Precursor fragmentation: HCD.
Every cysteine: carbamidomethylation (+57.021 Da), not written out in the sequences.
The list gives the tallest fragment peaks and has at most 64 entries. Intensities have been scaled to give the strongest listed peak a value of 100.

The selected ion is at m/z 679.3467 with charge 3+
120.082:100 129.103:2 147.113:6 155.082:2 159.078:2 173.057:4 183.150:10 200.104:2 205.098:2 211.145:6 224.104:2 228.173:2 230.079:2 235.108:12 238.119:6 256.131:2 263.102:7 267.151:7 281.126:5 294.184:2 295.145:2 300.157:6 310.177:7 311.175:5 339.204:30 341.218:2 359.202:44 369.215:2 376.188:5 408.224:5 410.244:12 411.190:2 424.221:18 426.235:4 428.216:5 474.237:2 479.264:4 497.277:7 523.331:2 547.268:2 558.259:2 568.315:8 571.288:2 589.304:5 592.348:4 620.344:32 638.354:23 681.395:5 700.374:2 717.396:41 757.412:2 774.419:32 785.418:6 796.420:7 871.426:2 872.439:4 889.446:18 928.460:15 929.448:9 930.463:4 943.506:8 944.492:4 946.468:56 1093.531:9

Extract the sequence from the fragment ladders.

The uncharged mass of the precursor at m/z 679.3467 (3+) is 2035.018 Da.

Reading from the C-terminal end, the y series starts at water plus a proton (19.018):
y1 147.113: +128.095 = K
y2 310.177: +163.064 = Y
y3 424.221: +114.044 = N
y5 620.344: +196.123 = a mass that would fit P + V
y6 717.396: +97.052 = P
y7 774.419: +57.023 = G
y8 889.446: +115.027 = maybe D
y9 946.468: +57.022 = G
y10 1093.531: +147.063 = F
Taking the last y ion from MH+ leaves 942.49 = residues left unassigned

The b series goes from the N-terminus, and its starting value is a proton (1.007):
b2 159.078: +158.071 = a mass that would fit A + S, or G + T
b3 256.131: +97.053 = P
b4 369.215: +113.084 = L/I
b5 497.277: +128.062 = Q
b6 568.315: +71.038 = A
b7 681.395: +113.080 = L/I
b8 796.420: +115.025 = D

From b 796.420, y 1093.531 and the neutral mass: 147.08 = F

Partial sequence: [158.071 Da]PLQALDFFG[115.027 Da]GP[196.123 Da]NYK. Any L could be I.

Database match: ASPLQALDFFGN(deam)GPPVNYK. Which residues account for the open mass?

AS accounts for the 158.071 gap (calc. 158.069).
N(deam) accounts for the 115.027 gap (calc. 115.027).
PV accounts for the 196.123 gap (calc. 196.121).
Calculated mass 2035.005 Da; observed 2035.018 Da.

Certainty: 0.99
Assigned peaks:
120.082,F immonium
946.468,y9
359.202,y6++
717.396,y6
620.344,y5
774.419,y7
339.204,PLQ internal
638.354,PLQALD internal
424.221,y3
889.446,y8
410.244,PLQA internal
235.108,DF-CO internal
183.150,PL-CO internal
1093.531,y10
929.448,y9-NH3
568.315,b6
796.420,b8
497.277,b5
263.102,DF internal
267.151,FF-CO internal
310.177,y2
300.157,ALD internal
147.113,y1
238.119,b3-H2O
211.145,PL internal
408.224,PPVN internal
681.395,b7
311.175,PVN internal
428.216,QALD internal
376.188,LDF internal
173.057,GN(deam) internal
426.235,SPLQ internal
479.264,b5-H2O
294.184,PPV internal
200.104,QA internal
230.079,GN(deam)G internal
571.288,PPVNY internal
369.215,b4
700.374,y6-NH3
547.268,y10++
341.218,a4
256.131,b3
155.082,GP internal
523.331,PLQAL internal
295.145,FF internal
129.103,y1-H2O
205.098,FG internal
474.237,PVNY internal
159.078,b2